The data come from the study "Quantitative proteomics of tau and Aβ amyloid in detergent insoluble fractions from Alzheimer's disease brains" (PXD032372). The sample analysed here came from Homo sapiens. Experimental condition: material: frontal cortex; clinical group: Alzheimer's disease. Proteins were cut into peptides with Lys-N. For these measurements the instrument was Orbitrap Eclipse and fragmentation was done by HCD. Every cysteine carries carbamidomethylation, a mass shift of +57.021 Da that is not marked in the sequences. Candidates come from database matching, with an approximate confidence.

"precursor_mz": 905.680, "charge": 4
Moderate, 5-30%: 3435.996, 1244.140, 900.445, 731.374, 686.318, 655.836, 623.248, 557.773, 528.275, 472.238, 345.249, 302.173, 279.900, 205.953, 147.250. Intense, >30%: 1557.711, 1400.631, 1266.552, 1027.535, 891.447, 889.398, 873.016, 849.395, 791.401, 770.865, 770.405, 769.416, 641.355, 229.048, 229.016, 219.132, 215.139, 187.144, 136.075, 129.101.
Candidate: KVDNALQSGNSQESVTEQDSKDSTYSLSSTLTLS (confidence 60%); other (confidence 40%)
Interpreted peaks:
Imm-Y	136.075
y2	219.132
y3-H2O	302.173
b5	528.275
b11++	557.773
b6	641.355
b13++	686.318
b7	769.416
b15-NH3++	770.865
b24-NH3++	1266.552